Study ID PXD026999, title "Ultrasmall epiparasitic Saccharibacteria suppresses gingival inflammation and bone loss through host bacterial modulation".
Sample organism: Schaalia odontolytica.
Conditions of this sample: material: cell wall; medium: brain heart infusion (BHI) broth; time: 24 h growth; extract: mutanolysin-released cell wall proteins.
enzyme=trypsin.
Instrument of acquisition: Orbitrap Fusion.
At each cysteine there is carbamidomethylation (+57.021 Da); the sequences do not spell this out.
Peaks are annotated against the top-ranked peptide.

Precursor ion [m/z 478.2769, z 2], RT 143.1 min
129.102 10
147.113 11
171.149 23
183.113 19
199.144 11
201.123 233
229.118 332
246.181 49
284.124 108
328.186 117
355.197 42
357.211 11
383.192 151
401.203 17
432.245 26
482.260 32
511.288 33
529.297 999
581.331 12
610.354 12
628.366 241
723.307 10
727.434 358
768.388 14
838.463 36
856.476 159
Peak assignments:
- y1, 147.113
- y2, 246.181
- y4, 432.245
- y5, 529.297
- y6, 628.366
- y7, 727.434
- y8, 856.476
- b2, 229.118
- b3, 328.186
- b6, 581.331
- y1-H2O, 129.102
- y3-H2O, 357.211
- y5-H2O, 511.288
- y6-H2O, 610.354
- y8-H2O, 838.463
- a2, 201.123
- internal VV-CO, 171.149
- internal VV, 199.144
- internal PGE, 284.124
- internal VPGE, 383.192
Possible peptides:
- VEVVPGEVK [0.99]
Modifications: none; Chemical formula: C43H74N10O14; Theoretical neutral mass: 954.5386 Da; Error: +0.7 ppm; Intensity explained: 96%; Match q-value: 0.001; Organism: Schaalia odontolytica; Order taken from the database: none